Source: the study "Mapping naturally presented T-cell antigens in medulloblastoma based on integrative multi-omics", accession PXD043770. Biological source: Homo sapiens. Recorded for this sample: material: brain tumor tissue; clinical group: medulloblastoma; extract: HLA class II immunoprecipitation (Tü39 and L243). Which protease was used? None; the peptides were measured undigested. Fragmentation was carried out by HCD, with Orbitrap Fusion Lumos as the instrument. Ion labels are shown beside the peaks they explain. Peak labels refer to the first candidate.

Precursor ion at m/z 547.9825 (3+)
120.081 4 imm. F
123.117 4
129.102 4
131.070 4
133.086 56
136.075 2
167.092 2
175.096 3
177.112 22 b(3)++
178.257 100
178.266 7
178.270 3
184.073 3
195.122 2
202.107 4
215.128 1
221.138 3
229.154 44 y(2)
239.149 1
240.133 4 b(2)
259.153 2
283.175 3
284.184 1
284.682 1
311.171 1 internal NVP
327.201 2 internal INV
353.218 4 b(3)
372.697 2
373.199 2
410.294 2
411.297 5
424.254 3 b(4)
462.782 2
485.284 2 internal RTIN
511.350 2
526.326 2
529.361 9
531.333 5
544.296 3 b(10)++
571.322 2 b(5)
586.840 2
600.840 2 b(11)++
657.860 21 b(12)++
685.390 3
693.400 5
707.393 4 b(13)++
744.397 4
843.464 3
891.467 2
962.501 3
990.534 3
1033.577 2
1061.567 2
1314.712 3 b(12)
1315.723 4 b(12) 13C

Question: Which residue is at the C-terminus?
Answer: L/I = leucine or isoleucine.

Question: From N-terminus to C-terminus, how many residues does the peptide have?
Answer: It has 15 residues.

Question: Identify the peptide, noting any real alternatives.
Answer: [Gln->pyro-Glu]-QKIAFSATRTINVPL, probability 0.99

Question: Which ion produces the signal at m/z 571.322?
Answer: The peak at m/z 571.322 is b(5): the first 5 residues (QKIAF), charge 1+.

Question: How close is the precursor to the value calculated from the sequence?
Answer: Since the calculated m/z is 547.9823, the error works out to +0.4 ppm.

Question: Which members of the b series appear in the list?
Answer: b2, b3, b4, b5, b10, b11, b12 and b13.